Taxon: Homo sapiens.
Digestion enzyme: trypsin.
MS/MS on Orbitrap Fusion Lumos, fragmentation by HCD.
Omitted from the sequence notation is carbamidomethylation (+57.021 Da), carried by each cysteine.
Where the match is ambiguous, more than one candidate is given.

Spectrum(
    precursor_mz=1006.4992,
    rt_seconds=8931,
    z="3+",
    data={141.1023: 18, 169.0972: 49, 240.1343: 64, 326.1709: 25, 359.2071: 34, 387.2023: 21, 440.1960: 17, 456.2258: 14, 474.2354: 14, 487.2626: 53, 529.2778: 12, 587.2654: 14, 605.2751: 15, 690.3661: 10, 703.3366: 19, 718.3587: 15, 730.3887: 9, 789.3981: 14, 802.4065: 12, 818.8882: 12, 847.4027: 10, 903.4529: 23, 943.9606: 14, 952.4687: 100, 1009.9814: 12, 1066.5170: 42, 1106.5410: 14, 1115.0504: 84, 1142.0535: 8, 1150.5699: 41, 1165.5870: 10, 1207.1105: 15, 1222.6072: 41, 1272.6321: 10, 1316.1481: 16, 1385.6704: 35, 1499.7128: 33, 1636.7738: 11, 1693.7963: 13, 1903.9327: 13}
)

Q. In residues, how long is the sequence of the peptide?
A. 28 amino acid residues.

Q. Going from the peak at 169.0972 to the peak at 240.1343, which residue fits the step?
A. Gap: 71.0371 | Match: alanine (A) | Residue mass: 71.0371

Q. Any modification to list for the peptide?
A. The answer is no.

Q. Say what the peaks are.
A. y3 359.2071 | y4 487.2626 | y6 703.3366 | y7 802.4065 | y8 903.4529 | y9 1066.5170 | y10 1165.5870 | y11 1222.6072 | y12 1385.6704 | y13 1499.7128 | y14 1636.7738 | y14++ 818.8882 | y15 1693.7963 | y15++ 847.4027 | y17 1903.9327 | y17++ 952.4687 | y18++ 1009.9814 | y20++ 1115.0504 | y21++ 1150.5699 | y22++ 1207.1105 | y23++ 1272.6321 | y24++ 1316.1481 | b2 169.0972 | b3 240.1343 | b4 387.2023 | b5 474.2354 | b6 605.2751 | b7 718.3587 | b8 789.3981 | y17-NH3++ 943.9606 | y20-NH3++ 1106.5410 | y21-NH3++ 1142.0535 | b5-H2O 456.2258 | b6-H2O 587.2654 | a2 141.1023 | a7 690.3661 | internal PLD 326.1709

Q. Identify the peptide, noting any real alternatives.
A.
#1 PAAFSMLAPLDPLGHNYGVYTVTDQSPR	firm, 99%

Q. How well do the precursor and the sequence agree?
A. The deviation from the calculated m/z of 1006.4990 is +0.2 ppm.

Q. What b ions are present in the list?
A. b2, b3, b4, b5, b6, b7 and b8.

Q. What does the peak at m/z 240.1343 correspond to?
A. The m/z 240.1343 peak is b3, meaning the first 3 residues (PAA), charge 1+.

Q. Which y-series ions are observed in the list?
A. y3, y4, y6, y7, y8, y9, y10, y11, y12, y13, y14, y15, y17, y18, y20, y21, y22, y23 and y24.